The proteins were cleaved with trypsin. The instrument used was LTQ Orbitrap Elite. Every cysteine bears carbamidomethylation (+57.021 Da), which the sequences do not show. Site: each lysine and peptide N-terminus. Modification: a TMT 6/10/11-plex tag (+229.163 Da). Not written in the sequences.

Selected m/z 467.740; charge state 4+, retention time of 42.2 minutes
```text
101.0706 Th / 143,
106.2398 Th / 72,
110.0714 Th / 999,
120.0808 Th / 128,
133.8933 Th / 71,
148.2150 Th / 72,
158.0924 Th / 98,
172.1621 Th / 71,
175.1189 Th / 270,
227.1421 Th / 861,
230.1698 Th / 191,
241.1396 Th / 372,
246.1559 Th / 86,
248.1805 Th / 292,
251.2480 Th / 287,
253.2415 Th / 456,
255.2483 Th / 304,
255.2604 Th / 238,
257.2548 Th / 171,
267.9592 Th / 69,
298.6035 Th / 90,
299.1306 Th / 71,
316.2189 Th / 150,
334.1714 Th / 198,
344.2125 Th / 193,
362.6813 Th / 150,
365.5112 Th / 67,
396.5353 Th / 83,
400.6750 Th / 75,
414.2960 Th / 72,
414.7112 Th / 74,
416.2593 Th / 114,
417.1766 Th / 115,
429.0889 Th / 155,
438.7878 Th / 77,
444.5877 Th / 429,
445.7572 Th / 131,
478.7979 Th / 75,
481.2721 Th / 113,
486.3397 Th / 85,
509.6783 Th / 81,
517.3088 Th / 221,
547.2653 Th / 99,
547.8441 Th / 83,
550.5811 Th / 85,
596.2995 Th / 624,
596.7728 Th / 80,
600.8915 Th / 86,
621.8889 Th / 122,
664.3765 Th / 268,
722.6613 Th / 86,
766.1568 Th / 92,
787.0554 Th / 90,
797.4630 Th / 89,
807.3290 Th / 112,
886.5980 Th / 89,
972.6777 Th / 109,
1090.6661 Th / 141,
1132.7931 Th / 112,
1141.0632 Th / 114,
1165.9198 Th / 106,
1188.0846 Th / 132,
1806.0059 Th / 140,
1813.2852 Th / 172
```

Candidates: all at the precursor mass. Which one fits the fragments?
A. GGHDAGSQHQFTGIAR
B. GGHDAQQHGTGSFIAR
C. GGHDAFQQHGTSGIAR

Answer: A
Matched b and y ions: 11 for A, 7 for B and 8 for C.

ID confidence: 0.99
Peak assignments:
- H immonium, 110.0714
- b4, 596.2995
- b3++, 241.1396
- y1, 175.1189
- y6, 664.3765
- y5, 517.3088
- b5++, 334.1714
- b2, 344.2125
- intact tag, 230.1698
- a2, 316.2189
- b6++, 362.6813
- Q immonium, 101.0706
- F immonium, 120.0808
- y4, 416.2593
- b3, 481.2721
- y1-NH3, 158.0924
- y2, 246.1559